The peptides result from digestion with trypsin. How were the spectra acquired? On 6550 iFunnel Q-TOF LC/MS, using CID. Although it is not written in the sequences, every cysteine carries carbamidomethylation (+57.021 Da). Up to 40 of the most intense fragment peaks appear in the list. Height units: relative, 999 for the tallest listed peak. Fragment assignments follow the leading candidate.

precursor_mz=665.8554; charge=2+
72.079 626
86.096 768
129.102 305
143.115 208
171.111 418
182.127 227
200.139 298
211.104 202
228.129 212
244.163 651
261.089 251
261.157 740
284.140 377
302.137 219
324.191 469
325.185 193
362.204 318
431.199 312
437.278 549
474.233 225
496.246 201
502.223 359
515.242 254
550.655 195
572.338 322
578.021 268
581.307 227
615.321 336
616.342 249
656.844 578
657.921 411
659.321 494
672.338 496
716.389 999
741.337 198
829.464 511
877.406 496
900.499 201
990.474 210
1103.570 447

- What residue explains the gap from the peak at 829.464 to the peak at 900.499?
  Gap: 71.035 | Match: alanine (A) | Residue mass: 71.037

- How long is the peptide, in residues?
  Peptide length = 13 residues.

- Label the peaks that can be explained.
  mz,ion
261.157,y2
362.204,y3
572.338,y5
716.389,y7
829.464,y8
900.499,y9
171.111,b2
431.199,b4
502.223,b5
615.321,b6
672.338,b7
129.102,y1-H2O
284.140,b3-H2O
143.115,a2
474.233,a5
656.844,precursor-H2O(2+)
261.089,int ME
72.079,imm(V)
86.096,imm(L/I)

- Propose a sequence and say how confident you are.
  AVMEALGSPLTNK, 99%

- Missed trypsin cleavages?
  No missed cleavages.